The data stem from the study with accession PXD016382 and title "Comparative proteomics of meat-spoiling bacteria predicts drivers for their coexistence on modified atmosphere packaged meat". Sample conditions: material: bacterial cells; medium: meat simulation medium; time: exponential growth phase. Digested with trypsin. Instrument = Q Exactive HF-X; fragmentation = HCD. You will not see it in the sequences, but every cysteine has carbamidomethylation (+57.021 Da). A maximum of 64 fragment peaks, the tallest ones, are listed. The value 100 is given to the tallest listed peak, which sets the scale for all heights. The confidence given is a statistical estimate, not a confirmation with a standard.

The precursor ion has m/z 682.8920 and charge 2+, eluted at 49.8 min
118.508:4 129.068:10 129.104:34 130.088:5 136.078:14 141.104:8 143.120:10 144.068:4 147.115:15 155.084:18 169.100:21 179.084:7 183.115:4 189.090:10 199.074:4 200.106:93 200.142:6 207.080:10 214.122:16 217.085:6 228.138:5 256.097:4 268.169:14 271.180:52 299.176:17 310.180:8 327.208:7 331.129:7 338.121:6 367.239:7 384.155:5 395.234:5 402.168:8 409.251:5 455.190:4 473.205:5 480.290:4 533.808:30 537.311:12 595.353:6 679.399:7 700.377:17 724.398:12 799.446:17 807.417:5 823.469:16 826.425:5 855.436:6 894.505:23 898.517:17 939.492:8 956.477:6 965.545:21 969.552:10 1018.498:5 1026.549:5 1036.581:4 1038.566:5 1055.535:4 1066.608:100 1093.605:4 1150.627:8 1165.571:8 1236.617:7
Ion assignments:
129.068  b2
129.104  y1-H2O
130.088  y1-NH3
136.078  imm(Y)
141.104  internal PA-CO
147.115  y1
169.100  internal PA
200.106  b3
228.138  internal GAV
268.169  internal AVP
271.180  a4
299.176  b4
367.239  internal VPAV
480.290  y4
533.808  y10 2+
537.311  y5
700.377  y6
799.446  y7
898.517  y8
969.552  y9
1066.608  y10
Match: AGAVPAVVYGYGIK (high, 99%)
Molecular formula: C65H101N15O17; Calculated monoisotopic mass: 1363.7500 Da; Mass error: +14.2 ppm; Cleavages seen: 10 of 13; Protein match: Large ribosomal subunit protein bL25 (ctc, A0A1D2L6R4); Position in protein: 24-37; Neutral mass: 1363.769 Da
Probably mixed in: DTGGAAAVESLTFK, charge 2, m/z 683.86; its peaks: b2 217.085, b4 331.129, y3 395.234, b5 402.168, b6 473.205, y5 595.353, y6 724.398, y7 823.469, y8 894.505, y9 965.545, y10 1036.581, y11 1093.605, y12 1150.627